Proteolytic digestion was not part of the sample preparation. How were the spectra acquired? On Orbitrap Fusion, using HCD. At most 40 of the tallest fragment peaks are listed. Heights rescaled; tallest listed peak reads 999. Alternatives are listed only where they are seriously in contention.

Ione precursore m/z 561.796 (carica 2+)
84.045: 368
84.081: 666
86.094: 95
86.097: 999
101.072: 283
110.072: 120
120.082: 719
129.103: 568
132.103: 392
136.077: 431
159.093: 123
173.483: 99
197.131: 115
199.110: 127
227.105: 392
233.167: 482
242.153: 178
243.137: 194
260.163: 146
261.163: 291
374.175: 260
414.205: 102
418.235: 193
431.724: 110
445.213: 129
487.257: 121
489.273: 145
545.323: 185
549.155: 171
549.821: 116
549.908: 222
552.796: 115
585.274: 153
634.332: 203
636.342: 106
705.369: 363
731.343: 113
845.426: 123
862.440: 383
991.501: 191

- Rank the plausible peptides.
  FLPEFAGTQL (confidence 99%)

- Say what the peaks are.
  84.045 Imm-E-H2O
86.097 Imm-L/I
101.072 Imm-Q
120.082 Imm-F
132.103 y1+
199.110 int PE-CO
227.105 int PE
233.167 a2+
242.153 y2-H2O+
243.137 y2-NH3+
260.163 y2+
261.163 b2+
374.175 int PEF
418.235 y4+
445.213 int PEFA
487.257 b4+
489.273 y5+
552.796 parent-H2O++
634.332 b5+
636.342 y6+
705.369 b6+
845.426 b8-H2O+
862.440 y8+
991.501 b9+

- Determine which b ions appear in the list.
  b2, b4, b5, b6 and b9.

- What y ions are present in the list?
  y1, y2, y4, y5, y6 and y8.